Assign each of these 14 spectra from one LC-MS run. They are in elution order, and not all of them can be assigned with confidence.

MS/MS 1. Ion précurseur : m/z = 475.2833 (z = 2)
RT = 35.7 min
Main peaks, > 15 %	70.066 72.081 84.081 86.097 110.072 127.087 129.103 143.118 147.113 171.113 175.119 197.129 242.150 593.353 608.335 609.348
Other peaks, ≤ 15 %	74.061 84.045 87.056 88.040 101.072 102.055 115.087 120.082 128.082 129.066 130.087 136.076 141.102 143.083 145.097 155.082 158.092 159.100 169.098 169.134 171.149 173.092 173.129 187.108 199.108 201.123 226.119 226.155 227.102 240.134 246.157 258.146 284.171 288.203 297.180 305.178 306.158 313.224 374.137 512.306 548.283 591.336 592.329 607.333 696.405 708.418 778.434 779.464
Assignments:
70.066,imm(P)
72.081,imm(V)
86.097,imm(L/I)
110.072,imm(H)
115.087,AA-CO internal
143.083,AA internal
143.118,a2
158.092,y1-NH3
171.113,b2
175.119,y1
242.150,b3
288.203,y2
305.178,y5^2+
609.348,y5
708.418,y6
Peptide call: VAAVP(ox)AHIR [35%] or VAAVPAH(ox)IR [20%]
Positional isomers that this scan does not fully resolve.

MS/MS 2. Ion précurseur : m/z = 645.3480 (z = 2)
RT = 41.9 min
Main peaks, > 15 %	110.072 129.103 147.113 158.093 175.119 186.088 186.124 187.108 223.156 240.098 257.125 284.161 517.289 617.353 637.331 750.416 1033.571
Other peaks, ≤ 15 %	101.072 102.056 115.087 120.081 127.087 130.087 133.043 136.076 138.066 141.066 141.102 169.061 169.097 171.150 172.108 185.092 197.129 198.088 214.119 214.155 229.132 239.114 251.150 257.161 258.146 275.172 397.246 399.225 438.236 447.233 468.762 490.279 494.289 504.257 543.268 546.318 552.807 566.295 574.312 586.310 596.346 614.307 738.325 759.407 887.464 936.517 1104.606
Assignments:
101.072,imm(Q)
129.103,y1-H2O
130.087,y1-NH3
136.076,imm(Y)
141.102,AP-CO internal
147.113,y1
158.093,a2
169.061,b2-NH3
169.097,AP internal
186.088,b2
229.132,a3
239.114,b3-H2O
240.098,b3-NH3
257.125,b3
257.161,y2-H2O
258.146,y2-NH3
275.172,y2
284.161,PK(cm) internal
397.246,PK(cm)I internal
438.236,y3
468.762,y7^2+
517.289,y8^2+
552.807,y9^2+
566.295,y4
596.346,PK(cm)IAQ internal
637.331,y5
750.416,y6
759.407,PK(cm)IAQY internal
936.517,y7
1033.571,y8
1104.606,y9
Peptide call: NAAPK(cm)IAQYQK [75%]

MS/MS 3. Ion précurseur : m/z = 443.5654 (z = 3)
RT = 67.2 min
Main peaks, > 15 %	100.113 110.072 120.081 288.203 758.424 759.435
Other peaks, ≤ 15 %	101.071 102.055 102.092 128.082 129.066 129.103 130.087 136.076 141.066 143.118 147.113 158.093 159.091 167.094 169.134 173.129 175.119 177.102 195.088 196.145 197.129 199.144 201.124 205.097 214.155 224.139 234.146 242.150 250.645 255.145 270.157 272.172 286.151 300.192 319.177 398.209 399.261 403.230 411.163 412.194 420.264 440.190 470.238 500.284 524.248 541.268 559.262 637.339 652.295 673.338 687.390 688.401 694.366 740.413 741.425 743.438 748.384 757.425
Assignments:
101.071,a1
110.072,imm(H)
120.081,imm(F)
158.093,y1-NH3
175.119,y1
214.155,a2
224.139,b2-H2O
242.150,b2
250.645,y4^2+
288.203,y2
319.177,y5^2+
398.209,y7^2+
403.230,y3
470.238,y9^2+
500.284,y4
637.339,y5
673.338,b7-H2O
694.366,y6
Peptide call: QLFGSTGHPDLR at M+1 [99%]
Bonds covered: 9 of 11
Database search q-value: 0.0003
Residues the ladder does not order: Q1-L2, G4-S5

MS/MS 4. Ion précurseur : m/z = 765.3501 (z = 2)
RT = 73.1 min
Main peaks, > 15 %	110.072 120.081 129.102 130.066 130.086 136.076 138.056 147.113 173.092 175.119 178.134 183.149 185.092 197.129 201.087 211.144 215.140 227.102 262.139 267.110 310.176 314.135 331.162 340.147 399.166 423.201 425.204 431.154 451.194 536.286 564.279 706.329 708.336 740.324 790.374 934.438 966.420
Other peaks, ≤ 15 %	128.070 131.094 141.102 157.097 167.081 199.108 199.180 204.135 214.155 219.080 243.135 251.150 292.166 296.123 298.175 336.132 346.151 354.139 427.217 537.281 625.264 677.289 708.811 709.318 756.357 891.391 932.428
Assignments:
110.072,imm(H)
129.102,y1-H2O
130.086,y1-NH3
136.076,imm(Y)
147.113,y1
157.097,PS-CO internal
167.081,PS-H2O internal
183.149,a2
185.092,PS internal
199.108,PE-CO internal
211.144,b2
227.102,PE internal
267.110,EH internal
292.166,y2-H2O
296.123,PSE-H2O internal
298.175,b3
310.176,y2
314.135,PSE internal
336.132,SEH-H2O internal
354.139,SEH internal
425.204,y3
427.217,b4
431.154,PW(diox)D internal
451.194,PSEH internal
536.286,a5
564.279,b5
625.264,y4-H2O
677.289,PSEHPE internal
708.811,y11^2+
709.318,y11^2+ 13C
740.324,y5
790.374,b7
966.420,y7
Peptide call: LPSEHPEPW(diox)DYK [90%]
Bonds covered: 9 of 11
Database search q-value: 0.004
Residues the ladder does not order: P6-E7, P8-W9

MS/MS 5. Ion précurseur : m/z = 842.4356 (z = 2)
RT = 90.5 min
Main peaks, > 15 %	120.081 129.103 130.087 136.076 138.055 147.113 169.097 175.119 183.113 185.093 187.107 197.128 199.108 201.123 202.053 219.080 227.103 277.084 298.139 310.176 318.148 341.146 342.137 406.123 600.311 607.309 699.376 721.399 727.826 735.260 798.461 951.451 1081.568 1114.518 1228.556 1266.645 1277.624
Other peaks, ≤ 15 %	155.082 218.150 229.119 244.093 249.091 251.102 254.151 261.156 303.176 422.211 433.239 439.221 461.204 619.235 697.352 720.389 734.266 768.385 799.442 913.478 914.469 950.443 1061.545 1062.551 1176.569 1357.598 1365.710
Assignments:
129.103,y1-H2O
130.087,y1-NH3
136.076,imm(Y)
147.113,y1
155.082,b2-CH4SO
201.123,y2-NH3
218.150,y2
219.080,b2
254.151,b3-CH4SO
318.148,b3
433.239,y4
697.352,y6
768.385,y7
1081.568,y10
1266.645,y12
1365.710,y13
Peptide call: AM(ox)VVNAAQ(deam)LATYSQAK at M+1 [40%] or AM(ox)VVN(deam)AAQLATYSQAK at M+1 [20%] or AM(ox)VVNAAQLATYSQAK at M+2 [15%]
Either deamidation, or the instrument picked a heavier isotope.

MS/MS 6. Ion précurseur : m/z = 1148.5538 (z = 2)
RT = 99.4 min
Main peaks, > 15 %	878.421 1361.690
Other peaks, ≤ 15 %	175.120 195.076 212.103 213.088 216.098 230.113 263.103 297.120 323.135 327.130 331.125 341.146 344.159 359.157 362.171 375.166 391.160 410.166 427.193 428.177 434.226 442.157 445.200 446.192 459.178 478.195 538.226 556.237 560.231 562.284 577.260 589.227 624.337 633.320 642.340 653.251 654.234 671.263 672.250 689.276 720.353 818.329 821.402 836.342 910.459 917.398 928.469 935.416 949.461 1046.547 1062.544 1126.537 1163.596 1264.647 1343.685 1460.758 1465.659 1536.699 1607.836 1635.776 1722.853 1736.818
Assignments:
175.120,y1
195.076,b2-NH3
212.103,b2
375.166,b3
1465.659,y12
1536.699,y13
1635.776,y14
1736.818,y15
Peptide call: NPYLATVAINDELHTEHSDR at M+1 [85%]
Bonds covered: 7 of 19
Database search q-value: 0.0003
Residues the ladder does not order: N1-P2, L4-A5, I9-D19

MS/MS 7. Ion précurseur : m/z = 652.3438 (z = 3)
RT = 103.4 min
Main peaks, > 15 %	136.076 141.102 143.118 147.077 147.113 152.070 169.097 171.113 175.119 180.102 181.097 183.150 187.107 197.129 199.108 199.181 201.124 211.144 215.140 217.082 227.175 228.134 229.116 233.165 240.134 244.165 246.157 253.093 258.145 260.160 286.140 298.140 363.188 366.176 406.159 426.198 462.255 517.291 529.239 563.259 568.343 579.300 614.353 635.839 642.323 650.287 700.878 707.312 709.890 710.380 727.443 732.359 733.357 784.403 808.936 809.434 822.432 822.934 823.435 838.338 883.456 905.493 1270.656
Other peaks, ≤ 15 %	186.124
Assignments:
136.076,imm(Y)
147.077,y1
253.093,b2
260.160,y2
298.140,PAE internal
366.176,b3
426.198,PAEQ internal
529.239,b4
579.300,b9^2+
635.839,b10^2+
642.323,b5
784.403,b13^2+
883.456,b7
1270.656,b10
Peptide call: DHIYLQLHHLPAEQLQ [99%]
Bonds covered: 10 of 15
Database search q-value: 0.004
Residues the ladder does not order: D1-H2, Q6-L7, P11-E13

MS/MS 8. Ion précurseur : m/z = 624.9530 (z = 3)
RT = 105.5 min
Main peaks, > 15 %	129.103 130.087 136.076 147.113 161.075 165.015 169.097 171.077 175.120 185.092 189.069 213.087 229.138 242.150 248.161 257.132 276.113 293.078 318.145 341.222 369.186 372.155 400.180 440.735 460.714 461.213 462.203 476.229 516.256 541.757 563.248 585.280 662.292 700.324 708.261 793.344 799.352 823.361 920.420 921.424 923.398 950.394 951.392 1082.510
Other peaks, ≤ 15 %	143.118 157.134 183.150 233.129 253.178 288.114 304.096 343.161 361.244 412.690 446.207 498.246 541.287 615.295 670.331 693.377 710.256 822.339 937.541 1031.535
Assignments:
161.075,a2
175.120,y1
189.069,b2
304.096,b3
318.145,P(ox)GF internal
400.180,y7^2+
476.229,y4
541.757,y10^2+
615.295,y11^2+
662.292,y6
700.324,y13^2+
799.352,y7
1082.510,y10
Peptide call: GMDGLP(ox)GFP(ox)GLHGEP(ox)GMR [50%] or GMDGLP(ox)GFP(ox)GLHGEPGM(ox)R [20%]
Positional isomers that this scan does not fully resolve.

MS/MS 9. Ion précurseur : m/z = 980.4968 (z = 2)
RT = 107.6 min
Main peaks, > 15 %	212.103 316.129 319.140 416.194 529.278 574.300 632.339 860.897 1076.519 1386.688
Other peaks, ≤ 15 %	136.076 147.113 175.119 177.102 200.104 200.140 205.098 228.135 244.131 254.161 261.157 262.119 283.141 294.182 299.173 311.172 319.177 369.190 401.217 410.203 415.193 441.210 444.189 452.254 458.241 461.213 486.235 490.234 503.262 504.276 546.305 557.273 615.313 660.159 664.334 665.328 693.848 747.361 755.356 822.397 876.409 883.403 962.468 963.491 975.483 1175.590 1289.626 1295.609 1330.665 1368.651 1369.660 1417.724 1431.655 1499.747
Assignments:
147.113,y1
177.102,GF-CO internal
200.104,b3
200.140,NL-CO internal
205.098,GF internal
212.103,PN internal
228.135,NL internal
244.131,y2-NH3
261.157,y2
262.119,FN internal
311.172,PNV internal
319.140,GFN internal
444.189,b5-NH3
461.213,b5
486.235,QGK(cm)N internal
504.276,y4
546.305,a6
557.273,b6-NH3
574.300,b6
615.313,y5-NH3
632.339,y5
693.848,y12^2+
747.361,y6
876.409,y7
975.483,y8
1076.519,y9
1175.590,y10
1289.626,y11
1369.660,y12-NH3
1386.688,y12
1499.747,y13
Peptide call: AAGFNLPNVTVEDQGK(cm)NK [75%]

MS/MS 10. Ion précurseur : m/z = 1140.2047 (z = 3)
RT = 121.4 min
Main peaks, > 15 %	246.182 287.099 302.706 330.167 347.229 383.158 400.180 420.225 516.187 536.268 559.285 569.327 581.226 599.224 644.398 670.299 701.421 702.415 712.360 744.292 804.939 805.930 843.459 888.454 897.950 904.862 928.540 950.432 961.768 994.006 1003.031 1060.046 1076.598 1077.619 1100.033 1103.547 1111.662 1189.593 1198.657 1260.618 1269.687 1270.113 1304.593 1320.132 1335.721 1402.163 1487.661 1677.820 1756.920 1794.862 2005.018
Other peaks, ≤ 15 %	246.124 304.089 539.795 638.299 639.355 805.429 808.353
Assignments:
246.182,y2
287.099,NGD internal
330.167,b3
347.229,y3
400.180,LNGD internal
599.224,b6-NH3
644.398,y6
701.421,y7
897.950,y18^2+
928.540,y9
994.006,y20-H2O^2+
1003.031,y20^2+
1060.046,y21^2+
1103.547,y22^2+
1189.593,y24^2+
1198.657,y12
1260.618,y25-H2O^2+
1320.132,y26^2+
1335.721,y13
2005.018,y20
Peptide call: SELNGDYTC(cam)TASNPIGEASDHGNVNIGPSLTVK at M+1 [85%]
Bonds covered: 14 of 32
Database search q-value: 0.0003
Residues the ladder does not order: S1-L3, N4-Y7, T8-C9, T10-A11, P14-I15, G16-D20, G22-V24, N25-I26, P28-L30, V32-K33

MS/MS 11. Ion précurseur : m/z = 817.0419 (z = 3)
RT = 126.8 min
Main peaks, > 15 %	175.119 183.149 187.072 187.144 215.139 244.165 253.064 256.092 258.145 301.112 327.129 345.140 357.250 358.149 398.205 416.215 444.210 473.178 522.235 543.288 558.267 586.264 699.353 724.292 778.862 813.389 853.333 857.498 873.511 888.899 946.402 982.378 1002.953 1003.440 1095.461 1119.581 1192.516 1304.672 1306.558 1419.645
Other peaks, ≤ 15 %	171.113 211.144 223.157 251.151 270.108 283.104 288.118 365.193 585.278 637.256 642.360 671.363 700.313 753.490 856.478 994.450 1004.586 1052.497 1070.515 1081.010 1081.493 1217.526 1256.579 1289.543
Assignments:
175.119,y1
183.149,PL-CO internal
187.072,b2
211.144,PL internal
223.157,HI-CO internal
251.151,HI internal
258.145,TGV internal
270.108,b3-H2O
288.118,b3
327.129,b4-H2O
345.140,b4
358.149,GYH internal
365.193,HIN internal
416.215,a5
444.210,b5
473.178,DGYH internal
522.235,y4
637.256,y5
724.292,y6
778.862,y13^2+
853.333,y7
888.899,y15^2+
946.402,y16^2+
982.378,y8
994.450,y17-NH3^2+
1002.953,y17^2+
1052.497,y18^2+
1081.010,y19^2+
1095.461,y9
1192.516,y10
1256.579,b12
1289.543,y11-NH3
1306.558,y11
1419.645,y12
Peptide call: ADTGVLDGYHINPLEESDMTDR at M+1 [99%]
Bonds covered: 17 of 21
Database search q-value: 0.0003
Residues the ladder does not order: A1-D2, G8-Y9, M19-D21

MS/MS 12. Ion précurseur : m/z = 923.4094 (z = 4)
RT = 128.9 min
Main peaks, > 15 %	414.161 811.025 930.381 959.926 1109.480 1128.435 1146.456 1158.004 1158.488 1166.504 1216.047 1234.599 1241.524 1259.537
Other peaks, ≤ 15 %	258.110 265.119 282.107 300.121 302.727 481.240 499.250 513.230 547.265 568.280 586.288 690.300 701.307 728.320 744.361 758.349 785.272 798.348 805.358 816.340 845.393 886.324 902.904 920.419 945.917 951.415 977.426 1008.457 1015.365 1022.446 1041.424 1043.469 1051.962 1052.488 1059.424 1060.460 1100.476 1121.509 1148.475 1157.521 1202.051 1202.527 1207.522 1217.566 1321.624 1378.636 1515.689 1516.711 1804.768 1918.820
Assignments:
265.119,b2
282.107,PSD-H2O internal
300.121,PSD internal
414.161,SDNP internal
481.240,y4-H2O
499.250,y4
513.230,PSDNV internal
568.280,y5-H2O
586.288,y5
701.307,y6
728.320,y13-NH3^2+
758.349,b13^2+
811.025,b22^3+
816.340,y7
845.393,b15^2+
902.904,b16^2+
930.381,y8
951.415,b17-NH3^2+
959.926,b17^2+
1008.457,b18^2+
1022.446,b8
1041.424,y9-H2O
1043.469,b19-NH3^2+
1051.962,b19^2+
1059.424,y9
1100.476,b20-H2O^2+
1109.480,b20^2+
1121.509,b9
1128.435,y10-H2O
1146.456,y10
1158.004,b21-NH3^2+
1166.504,b21^2+
1207.522,b22-NH3^2+
1216.047,b22^2+
1217.566,b10-NH3
1234.599,b10
1241.524,y11-H2O
1259.537,y11
1321.624,b11
1378.636,b12
1515.689,b13
1918.820,b17
Peptide call: TYDDEIREVISGHSSDNPSDNVISENDDSHTEL at M+1 [99%]
Bonds covered: 22 of 32
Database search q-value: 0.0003
Residues the ladder does not order: T1-Y2, D3-E8, H30-L33

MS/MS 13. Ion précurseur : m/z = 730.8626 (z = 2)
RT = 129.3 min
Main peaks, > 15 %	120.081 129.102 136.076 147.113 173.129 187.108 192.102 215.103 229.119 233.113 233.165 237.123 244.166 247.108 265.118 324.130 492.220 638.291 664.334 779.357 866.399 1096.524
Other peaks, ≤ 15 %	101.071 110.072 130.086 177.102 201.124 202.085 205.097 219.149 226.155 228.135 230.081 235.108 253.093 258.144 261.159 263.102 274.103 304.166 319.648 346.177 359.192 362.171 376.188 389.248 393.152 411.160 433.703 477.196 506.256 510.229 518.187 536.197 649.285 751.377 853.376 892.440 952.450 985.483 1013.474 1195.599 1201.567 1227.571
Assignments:
120.081,imm(F)
129.102,y1-H2O
130.086,y1-NH3
136.076,imm(Y)
147.113,y1
173.129,TV-CO internal
177.102,GF-CO internal
201.124,TV internal
205.097,GF internal
226.155,y2-H2O
229.119,ID internal
233.165,FI-CO internal
235.108,FD-CO internal
237.123,a2
244.166,y2
247.108,b2-H2O
258.144,TVG internal
261.159,FI internal
263.102,FD internal
265.118,b2
274.103,DGT internal
304.166,VGF internal
346.177,b3-H2O
359.192,y3
376.188,FID internal
506.256,y4
664.334,y6
779.357,y7
892.440,y8
1096.524,y10
1195.599,y11
Peptide call: YTVGFIDGTFDPK at M+1 [99%]
Bonds covered: 9 of 12
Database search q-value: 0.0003
Residues the ladder does not order: Y1-T2, G4-F5, G8-T9

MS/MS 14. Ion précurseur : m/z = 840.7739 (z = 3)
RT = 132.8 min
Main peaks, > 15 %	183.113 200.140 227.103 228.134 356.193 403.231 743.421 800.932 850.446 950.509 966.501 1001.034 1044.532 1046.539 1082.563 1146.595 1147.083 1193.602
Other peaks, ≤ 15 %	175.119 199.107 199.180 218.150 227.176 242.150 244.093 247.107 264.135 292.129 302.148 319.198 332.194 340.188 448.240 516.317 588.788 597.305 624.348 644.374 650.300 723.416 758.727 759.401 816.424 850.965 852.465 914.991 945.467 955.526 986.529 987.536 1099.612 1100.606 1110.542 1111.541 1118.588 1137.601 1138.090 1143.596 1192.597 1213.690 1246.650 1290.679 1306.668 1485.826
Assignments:
199.180,LI-CO internal
200.140,a2
218.150,y2
227.176,LI internal
228.134,b2
242.150,IQ internal
264.135,QY-CO internal
292.129,QY internal
319.198,y3
356.193,b3
448.240,y4
650.300,y6
743.421,y14^2+
800.932,y15^2+
914.991,y17^2+
950.509,y18^2+
1001.034,y19^2+
1046.539,y10
1082.563,y20^2+
1137.601,y21-H2O^2+
1138.090,y21-NH3^2+
1146.595,y21^2+
1485.826,y14
Peptide call: NIQYTAEVN(deam)GRLIPVSISDETAK at M+1 [90%]
Bonds covered: 12 of 22
Residues the ladder does not order: N1-I2, E7-V8, G10-I13, P14-I17, S18-D19, A22-K23

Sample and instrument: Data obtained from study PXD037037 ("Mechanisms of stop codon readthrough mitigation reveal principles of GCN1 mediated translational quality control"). Species listed for the study: Caenorhabditis elegans and Homo sapiens. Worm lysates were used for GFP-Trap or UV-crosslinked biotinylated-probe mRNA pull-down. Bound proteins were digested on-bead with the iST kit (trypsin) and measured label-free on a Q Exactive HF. Proteins were subjected to digestion with trypsin. MS/MS on Q Exactive HF, fragmentation by HCD.